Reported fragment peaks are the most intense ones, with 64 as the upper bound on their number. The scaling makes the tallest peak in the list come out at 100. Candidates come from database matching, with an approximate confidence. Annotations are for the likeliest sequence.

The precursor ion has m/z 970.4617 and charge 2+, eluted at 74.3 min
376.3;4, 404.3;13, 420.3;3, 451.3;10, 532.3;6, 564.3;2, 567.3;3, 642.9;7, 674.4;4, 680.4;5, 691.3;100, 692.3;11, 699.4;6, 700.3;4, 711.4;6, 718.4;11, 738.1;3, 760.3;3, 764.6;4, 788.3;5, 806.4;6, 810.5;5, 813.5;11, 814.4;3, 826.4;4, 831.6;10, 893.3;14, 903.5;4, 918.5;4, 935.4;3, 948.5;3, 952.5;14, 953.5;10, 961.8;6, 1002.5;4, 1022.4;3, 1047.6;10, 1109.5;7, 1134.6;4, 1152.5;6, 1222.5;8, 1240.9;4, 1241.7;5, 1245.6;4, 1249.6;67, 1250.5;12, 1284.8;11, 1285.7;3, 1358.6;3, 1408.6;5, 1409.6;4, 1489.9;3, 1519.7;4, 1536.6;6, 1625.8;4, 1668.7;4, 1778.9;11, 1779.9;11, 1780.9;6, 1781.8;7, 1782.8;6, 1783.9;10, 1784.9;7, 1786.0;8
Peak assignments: 691.3 is y6, 806.4 is y7, 893.3 is y8, 1022.4 is y9, 1109.5 is y10, 1222.5 is y11, 1408.6 is y13, 1536.6 is y14, 404.3 is b1, 532.3 is b2, 718.4 is b4, 831.6 is b5, 918.5 is b6, 1047.6 is b7, 1134.6 is b8, 1249.6 is b9, 1409.6 is b10, 1668.7 is b13, 674.4 is y6-NH3, 813.5 is b5-H2O, 376.3 is a1, 692.3 is y6 13C, 1250.5 is b9 13C
Rank 1: [TMTpro]-VQGELSESN[Deamidated]C[Carbamidomethyl]GAMPR
Certainty: 99%
Chemical formula: C72[13C]7H131N21[15N]2O29S2; Theoretical neutral mass: 1938.9100 Da; Error: -0.6 ppm; Intensity explained: 58%; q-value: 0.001; Source protein: Contactin-associated protein 1 (Cntnap1, P97846); Position in protein: 1242-1256; Observed mass: 1938.909 Da; Residues the ladder does not order: G3-E4, G11-M13, P14-R15

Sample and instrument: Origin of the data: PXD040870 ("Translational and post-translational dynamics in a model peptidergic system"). Taxon: Rattus norvegicus. Recorded for this sample: strain: Sprague Dawley; material: supraoptic nucleus (neuronal cell bodies); group: treatments mixed within TMT plex: control and 48 h water deprivation; fraction: 12. The digesting enzyme was trypsin. Fragmentation by CID; spectra measured on Orbitrap Fusion Lumos. Fragment m/z values are accurate only to about 0.5.